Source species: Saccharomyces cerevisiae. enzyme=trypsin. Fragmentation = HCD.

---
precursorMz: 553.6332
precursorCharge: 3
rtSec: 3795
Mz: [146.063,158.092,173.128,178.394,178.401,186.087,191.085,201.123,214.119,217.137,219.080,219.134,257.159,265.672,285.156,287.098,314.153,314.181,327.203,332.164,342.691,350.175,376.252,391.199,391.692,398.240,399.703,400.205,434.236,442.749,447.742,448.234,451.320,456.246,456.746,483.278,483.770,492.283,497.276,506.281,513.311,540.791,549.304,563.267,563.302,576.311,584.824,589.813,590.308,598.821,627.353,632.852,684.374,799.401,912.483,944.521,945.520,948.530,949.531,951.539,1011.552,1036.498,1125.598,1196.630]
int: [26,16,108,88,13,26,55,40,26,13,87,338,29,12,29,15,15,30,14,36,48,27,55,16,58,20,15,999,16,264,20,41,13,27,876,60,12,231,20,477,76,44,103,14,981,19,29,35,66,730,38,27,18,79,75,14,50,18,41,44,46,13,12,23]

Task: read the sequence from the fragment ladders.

Converting the precursor at m/z 553.6332 (3+) to neutral mass gives 1657.878 Da.

Reading the b ions from the N-terminus, with a proton (1.007) as the start:
b1 376.252: +375.245 = A with the terminal +304.21
b2 513.311: +137.059 = H
b3 627.353: +114.042 = N
b4 684.374: +57.021 = G
b5 799.401: +115.027 = D
b6 912.483: +113.082 = L/I
b7 1011.552: +99.069 = V
b8 1125.598: +114.046 = N
b9 1196.630: +71.032 = A
Gap between the last b ion and the whole peptide (MH+, less water): 444.24 = an unresolved gap

From these steps alone: [TMTpro]-AHNGDLVNA[gap 444.24]. L is written for L/I.

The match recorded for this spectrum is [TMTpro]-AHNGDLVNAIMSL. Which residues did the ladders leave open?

- IMSL: calculated 444.241, observed 444.24
Whole peptide: calculated 1657.878 Da, measured 1657.878.

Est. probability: 99%
Fragment assignments: internal NA-CO at 158.092, internal NA at 186.087, internal MS-CO at 191.085, y2-H2O+ at 201.123, internal VN at 214.119, internal MS at 219.080, y2+ at 219.134, b2++ at 257.159, internal VNA at 285.156, internal NGD at 287.098, b3++ at 314.181, internal LVN at 327.203, y3-H2O+ at 332.164, b4++ at 342.691, y3+ at 350.175, b1+ at 376.252, b5-H2O++ at 391.199, b5-NH3++ at 391.692, internal LVNA at 398.240, b5++ at 400.205, b6-H2O++ at 447.742, b6-NH3++ at 448.234, b6++ at 456.746, b7-H2O++ at 497.276, b7++ at 506.281, b2+ at 513.311, b8++ at 563.302, b9-H2O++ at 589.813, b9-NH3++ at 590.308, b9++ at 598.821, b3+ at 627.353, b4+ at 684.374, b5+ at 799.401, b6+ at 912.483, b7+ at 1011.552, b8+ at 1125.598, b9+ at 1196.630